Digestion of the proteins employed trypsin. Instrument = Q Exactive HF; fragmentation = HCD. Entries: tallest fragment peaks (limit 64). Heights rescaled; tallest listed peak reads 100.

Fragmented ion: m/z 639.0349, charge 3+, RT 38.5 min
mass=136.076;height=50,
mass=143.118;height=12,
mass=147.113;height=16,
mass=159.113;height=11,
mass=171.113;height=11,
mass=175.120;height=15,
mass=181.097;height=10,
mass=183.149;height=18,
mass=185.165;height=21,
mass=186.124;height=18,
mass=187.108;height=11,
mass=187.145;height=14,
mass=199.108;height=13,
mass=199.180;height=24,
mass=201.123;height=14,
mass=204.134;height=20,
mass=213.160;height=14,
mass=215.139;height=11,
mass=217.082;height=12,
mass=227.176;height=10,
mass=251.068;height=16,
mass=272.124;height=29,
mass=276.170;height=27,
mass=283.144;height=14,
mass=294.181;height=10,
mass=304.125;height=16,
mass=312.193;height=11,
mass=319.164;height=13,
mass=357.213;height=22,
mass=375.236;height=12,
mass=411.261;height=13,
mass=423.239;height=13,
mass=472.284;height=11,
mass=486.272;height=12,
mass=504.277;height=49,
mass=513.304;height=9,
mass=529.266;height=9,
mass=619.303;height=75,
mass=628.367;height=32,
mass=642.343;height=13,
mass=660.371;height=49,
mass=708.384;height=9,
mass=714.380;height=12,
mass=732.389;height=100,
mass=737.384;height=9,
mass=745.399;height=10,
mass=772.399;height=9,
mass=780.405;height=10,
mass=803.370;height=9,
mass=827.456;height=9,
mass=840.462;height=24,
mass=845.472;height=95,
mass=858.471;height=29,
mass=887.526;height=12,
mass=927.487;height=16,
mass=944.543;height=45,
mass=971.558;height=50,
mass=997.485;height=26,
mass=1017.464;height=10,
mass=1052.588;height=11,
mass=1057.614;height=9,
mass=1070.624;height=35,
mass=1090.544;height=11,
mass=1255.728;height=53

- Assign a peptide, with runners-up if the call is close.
  FKVDGIPTLVILDGKDGK
P(correct): 0.99

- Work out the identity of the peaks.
  y(7) (732.389) | y(8) (845.472) | y(6) (619.303) | y(12) (1255.728) | b(9) (971.558) | b(6) (660.371) | y(5) (504.277) | y(9) (944.543) | b(10) (1070.624) | y(12) 2+ (628.367) | int. VDG (272.124) | b(8) (858.471) | b(2) (276.170) | b(8)-H2O (840.462) | int. IL-CO (199.180) | int. LV-CO (185.165) | y(2) (204.134) | y(2)-H2O (186.124) | y(1) (147.113) | int. TL-CO (187.145) | int. LV (213.160) | y(3) (319.164) | int. PTLV (411.261) | int. PT (199.108) | y(8) 2+ (423.239) | y(7)-H2O (714.380) | y(5)-H2O (486.272) | b(3) (375.236) | int. GI-CO (143.118) | int. GI (171.113) | y(2)-NH3 (187.108) | int. IPT (312.193) | int. TL (215.139) | int. IL (227.176) | int. IPT-H2O (294.181) | int. PT-H2O (181.097) | y(10) (1057.614) | y(8)-H2O (827.456)

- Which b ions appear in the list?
  b2, b3, b6, b8, b9 and b10.

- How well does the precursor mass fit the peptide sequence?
  Theoretical m/z 639.0348; mass error +0.1 ppm.